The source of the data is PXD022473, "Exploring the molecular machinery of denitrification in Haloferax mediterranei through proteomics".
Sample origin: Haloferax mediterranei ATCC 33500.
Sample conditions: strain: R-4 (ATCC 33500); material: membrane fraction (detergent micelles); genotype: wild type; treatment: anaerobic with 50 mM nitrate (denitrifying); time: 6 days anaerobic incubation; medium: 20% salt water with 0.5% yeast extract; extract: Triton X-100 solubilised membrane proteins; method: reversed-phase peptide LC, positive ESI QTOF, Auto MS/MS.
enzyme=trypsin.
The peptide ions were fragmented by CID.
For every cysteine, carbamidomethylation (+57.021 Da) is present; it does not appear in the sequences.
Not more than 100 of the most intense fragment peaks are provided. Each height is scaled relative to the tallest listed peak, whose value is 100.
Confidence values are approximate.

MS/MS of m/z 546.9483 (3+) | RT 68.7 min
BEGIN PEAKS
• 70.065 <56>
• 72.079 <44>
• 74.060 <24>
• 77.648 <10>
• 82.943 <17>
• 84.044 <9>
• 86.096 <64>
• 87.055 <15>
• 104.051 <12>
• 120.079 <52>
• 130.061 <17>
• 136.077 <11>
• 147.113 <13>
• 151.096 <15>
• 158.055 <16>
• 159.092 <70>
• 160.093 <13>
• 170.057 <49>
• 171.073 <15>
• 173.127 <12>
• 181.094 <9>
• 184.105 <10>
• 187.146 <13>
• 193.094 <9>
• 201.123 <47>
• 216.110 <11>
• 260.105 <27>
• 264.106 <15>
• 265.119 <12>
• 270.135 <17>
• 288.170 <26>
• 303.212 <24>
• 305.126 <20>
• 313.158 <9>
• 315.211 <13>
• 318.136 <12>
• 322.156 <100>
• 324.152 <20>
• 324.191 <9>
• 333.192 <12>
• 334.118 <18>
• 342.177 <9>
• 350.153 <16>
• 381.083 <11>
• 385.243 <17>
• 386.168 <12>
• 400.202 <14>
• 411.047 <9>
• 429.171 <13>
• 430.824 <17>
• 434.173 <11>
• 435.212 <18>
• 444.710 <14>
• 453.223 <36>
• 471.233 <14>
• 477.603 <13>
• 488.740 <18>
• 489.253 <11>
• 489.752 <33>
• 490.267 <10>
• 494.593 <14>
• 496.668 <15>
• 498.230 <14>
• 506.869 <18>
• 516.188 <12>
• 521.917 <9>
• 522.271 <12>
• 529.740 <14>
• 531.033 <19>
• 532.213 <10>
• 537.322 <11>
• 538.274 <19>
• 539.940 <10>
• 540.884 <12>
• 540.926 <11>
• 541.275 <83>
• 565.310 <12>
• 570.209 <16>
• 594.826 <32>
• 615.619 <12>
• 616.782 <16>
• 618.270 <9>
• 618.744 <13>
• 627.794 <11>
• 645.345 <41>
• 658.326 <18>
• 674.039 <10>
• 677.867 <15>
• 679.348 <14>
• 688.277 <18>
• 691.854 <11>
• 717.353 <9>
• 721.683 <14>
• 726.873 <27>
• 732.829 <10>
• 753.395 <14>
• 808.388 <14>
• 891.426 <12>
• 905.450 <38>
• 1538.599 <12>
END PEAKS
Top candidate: WYTVIAPENFDRK
Match probability: 99%
Mods: none
Calculated monoisotopic mass: 1637.8202 Da
Intensity explained: 47%
Cleavages seen: 10 of 12
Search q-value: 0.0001
Species: Haloferax mediterranei
Neutral mass: 1637.823 Da
Assignments: y1 = 147.11; y1^2+ = 74.06; y2 = 303.21; y4 = 565.31; y5 = 679.35; y6 = 808.39; y7 = 905.45; y7^2+ = 453.22; y8^2+ = 488.74; y10^2+ = 594.83; y11^2+ = 645.35; y12^2+ = 726.87; b2 = 350.15; y7-17^2+ = 444.71; a2 = 322.16; prec-17^3+ = 541.28; int. TV-28 = 173.13; int. TV = 201.12; int. YT = 265.12; int. TVIA = 385.24; P immonium = 70.07; V immonium = 72.08; E-18 immonium = 84.04; L/I immonium = 86.10; N immonium = 87.06; F immonium = 120.08; Y immonium = 136.08; W immonium = 159.09